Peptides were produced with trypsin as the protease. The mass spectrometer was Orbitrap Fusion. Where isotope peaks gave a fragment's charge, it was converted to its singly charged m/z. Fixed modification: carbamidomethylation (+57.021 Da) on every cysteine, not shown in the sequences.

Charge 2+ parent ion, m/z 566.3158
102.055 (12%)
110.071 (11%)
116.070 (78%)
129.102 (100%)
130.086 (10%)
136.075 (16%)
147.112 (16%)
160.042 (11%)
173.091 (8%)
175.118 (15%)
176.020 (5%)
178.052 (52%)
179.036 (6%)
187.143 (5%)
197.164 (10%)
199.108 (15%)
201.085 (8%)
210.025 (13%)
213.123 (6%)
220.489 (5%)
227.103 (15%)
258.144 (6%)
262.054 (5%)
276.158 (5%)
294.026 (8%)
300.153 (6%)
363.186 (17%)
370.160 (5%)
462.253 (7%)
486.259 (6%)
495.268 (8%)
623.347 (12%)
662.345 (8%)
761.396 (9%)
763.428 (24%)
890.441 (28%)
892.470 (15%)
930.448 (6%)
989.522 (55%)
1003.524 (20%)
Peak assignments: 147.112 [y1 +K], 276.158 [y2 +E], 363.186 [y3 +S], 462.253 [y4 +V], 761.396 [y7 +VAE], 890.441 [y8 +E], 1003.524 [y9 +L], 129.102 [y1-H2O], 130.086 [y1-NH3], 258.144 [y2-H2O], 102.055 [imm(E)]
Suggested sequence: KLEVAEVSEK
How sure: 99%
Molecular formula: C49H86N12O18
Theoretical neutral mass: 1130.6183 Da
Error: -1.1 ppm
Bonds covered: 7 of 9
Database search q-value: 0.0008